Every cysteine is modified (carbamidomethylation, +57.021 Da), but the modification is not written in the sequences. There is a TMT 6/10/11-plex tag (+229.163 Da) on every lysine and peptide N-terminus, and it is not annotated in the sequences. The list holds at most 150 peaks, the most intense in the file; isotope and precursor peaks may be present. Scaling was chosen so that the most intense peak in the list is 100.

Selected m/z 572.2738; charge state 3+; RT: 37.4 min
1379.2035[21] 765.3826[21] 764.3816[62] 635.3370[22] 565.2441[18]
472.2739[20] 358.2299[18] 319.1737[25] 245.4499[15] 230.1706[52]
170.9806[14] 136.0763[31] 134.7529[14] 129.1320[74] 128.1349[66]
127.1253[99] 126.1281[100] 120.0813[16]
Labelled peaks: 319.1737 -> y3 +GSR | 565.2441 -> y5 +MD | 358.2299 -> b1 +Q | 472.2739 -> b2 +N | 635.3370 -> b3 +Y | 764.3816 -> b4 +E | 136.0763 -> imm(Y) | 230.1706 -> whole tag | 126.1281 -> reporter ion | 127.1253 -> reporter ion | 128.1349 -> reporter ion | 129.1320 -> reporter ion | 765.3826 -> b4 isotope
Matches:
#1 QNYELLCMDGSR (almost certain)
Molecular formula: C68[13C]4H116N19[15N]O24S2
Explained intensity: 88%
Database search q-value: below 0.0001
From protein: Serotransferrin (tfa, B8JL43)
Position in protein: 227-238
Neutral mass: 1713.800 Da
Order not shown by the fragments: L5-C7, M8-D9, G10-R12

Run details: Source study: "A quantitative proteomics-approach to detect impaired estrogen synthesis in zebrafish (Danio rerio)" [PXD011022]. The sample comes from Danio rerio. Zebrafish were exposed for 21 days to the aromatase inhibitor fadrozole at 0, 0.1, 1 and 10 µg/L in a fish short-term reproduction assay to link aromatase inhibition with reproductive effects. Liver and gonad proteomes of each sex were quantified by TMT-6plex, with the dose groups and replicates pooled into one multiplexed run per tissue. Recorded for this sample: material: testis; time: 21 days exposure. The digestion used trypsin. Acquisition was done on Q Exactive.